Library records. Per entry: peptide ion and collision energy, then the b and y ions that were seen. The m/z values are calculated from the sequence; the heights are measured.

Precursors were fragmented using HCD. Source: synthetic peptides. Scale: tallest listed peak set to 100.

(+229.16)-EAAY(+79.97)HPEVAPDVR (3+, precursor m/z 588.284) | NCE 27
175.119;3 = y1
274.187;100 = y2
359.213;1 = b1
430.250;1 = b2
441.191;15 = b5^2+
441.738;14 = y8^2+
486.267;3 = y4
501.287;2 = b3
554.239;13 = b7^2+
557.304;4 = y5
603.773;12 = b8^2+
639.292;14 = b9^2+
656.373;5 = y6
744.317;3 = b4
745.332;39 = b11^2+
785.415;2 = y7
881.376;9 = b5

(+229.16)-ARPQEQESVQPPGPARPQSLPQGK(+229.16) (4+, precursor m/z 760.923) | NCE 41
229.158;2 = b2^2+
277.684;2 = b3^2+
301.207;8 = b1
329.708;12 = y4^2+
341.714;2 = b4^2+
376.276;19 = y1
406.235;18 = b5^2+
433.297;40 = y2
457.308;12 = b2
470.264;23 = b6^2+
534.785;54 = b7^2+
542.322;2 = y8^2+
553.656;6 = y14^3+
561.356;16 = y3
578.301;100 = b8^2+
627.836;30 = b9^2+
653.352;2 = b16^3+
658.409;90 = y4
682.420;4 = b4
691.865;45 = b10^2+
704.417;10 = y11^2+
732.928;22 = y12^2+
740.391;4 = b11^2+
757.399;6 = b19^3+
771.493;7 = y5
781.454;66 = y13^2+
811.462;12 = b5
829.981;72 = y14^2+
858.525;8 = y6
894.010;4 = y15^2+
939.521;6 = b6
979.524;2 = b16^2+
1068.564;15 = b7
1083.636;18 = y8
1155.596;21 = b8
1254.664;14 = b9
1292.688;3 = y22^2+
1382.723;13 = b10
1561.901;3 = y13

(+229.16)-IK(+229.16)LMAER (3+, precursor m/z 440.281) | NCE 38
175.119;100 = y1
304.162;2 = y2
343.254;10 = b1
350.760;19 = b2^2+
375.199;5 = y3
407.302;33 = b3^2+
472.822;47 = b4^2+
488.794;17 = y6^2+
508.341;26 = b5^2+
572.862;33 = b6^2+
619.323;8 = y5

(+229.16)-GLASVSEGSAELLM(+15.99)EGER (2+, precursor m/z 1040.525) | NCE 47
175.119;61 = y1
287.192;100 = b1
304.162;4 = y2
361.183;41 = y3
400.276;77 = b2
471.313;65 = b3
490.226;14 = y4
558.345;68 = b4
657.413;25 = b5
744.445;15 = b6
873.488;9 = b7
930.509;7 = b8
1017.541;6 = b9
1088.578;4 = b10
1217.621;6 = b11

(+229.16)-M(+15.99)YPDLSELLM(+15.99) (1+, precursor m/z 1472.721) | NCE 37
166.053;10 = y1
279.137;12 = y2
377.206;100 = b1
392.221;2 = y3
540.269;63 = b2
637.322;14 = b3
752.349;73 = b4
865.433;20 = b5
933.460;3 = y8
952.465;19 = b6
1081.507;34 = b7
1194.591;19 = b8
1307.675;4 = b9

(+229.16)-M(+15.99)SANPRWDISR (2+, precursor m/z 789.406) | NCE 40
175.119;87 = y1
262.151;17 = y2
375.235;100 = y3
377.206;4 = b1
464.238;14 = b2
465.251;9 = y7^2+
490.262;7 = y4
557.791;25 = y9^2+
601.307;12 = y10^2+
676.341;12 = y5
929.495;5 = y7
1201.607;14 = y10
1203.578;8 = b8

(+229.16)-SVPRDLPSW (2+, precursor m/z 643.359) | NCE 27
205.097;11 = y1
292.129;7 = y2
317.202;8 = b1
389.182;48 = y3
392.729;100 = b5^2+
416.271;26 = b2
449.271;28 = b6^2+
497.798;16 = b7^2+
502.266;29 = y4
541.314;25 = b8^2+
784.451;40 = b5
870.447;33 = y7
897.536;14 = b6
969.515;20 = y8
1081.620;9 = b8

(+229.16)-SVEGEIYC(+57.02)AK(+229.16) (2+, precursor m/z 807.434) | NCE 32
317.202;61 = b1
376.276;61 = y1
416.271;49 = b2
447.313;44 = y2
545.313;71 = b3
602.335;15 = b4
607.344;62 = y3
731.377;100 = b5
770.407;90 = y4
844.461;71 = b6
883.491;48 = y5
1007.525;42 = b7
1012.534;13 = y6
1069.555;65 = y7
1167.555;28 = b8
1198.598;52 = y8
1238.592;25 = b9
1297.666;27 = y9

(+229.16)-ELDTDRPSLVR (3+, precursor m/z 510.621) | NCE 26
175.119;12 = y1
286.182;5 = y5^2+
359.213;2 = b1
364.232;25 = y6^2+
421.746;1 = y7^2+
472.270;100 = y8^2+
474.303;2 = y4
480.253;16 = b6^2+
571.356;16 = y5
586.325;5 = y10^2+
587.324;44 = b3
628.838;8 = b9^2+
678.372;26 = b10^2+
688.371;6 = b4
803.398;8 = b5

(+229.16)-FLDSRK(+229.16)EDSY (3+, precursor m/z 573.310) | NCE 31
182.081;1 = y1
377.239;2 = b1
490.323;2 = b2
557.291;100 = y7^2+
605.350;53 = b3

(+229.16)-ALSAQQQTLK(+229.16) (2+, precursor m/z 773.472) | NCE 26
301.207;44 = b1
376.276;100 = y1
414.291;44 = b2
489.360;17 = y2
501.323;26 = b3
572.361;26 = b4
700.419;19 = b5
718.466;24 = y4
828.478;24 = b6
846.525;41 = y5
956.536;17 = b7
974.583;30 = y6
1045.620;35 = y7
1057.584;17 = b8
1132.652;37 = y8
1170.668;35 = b9
1245.736;22 = y9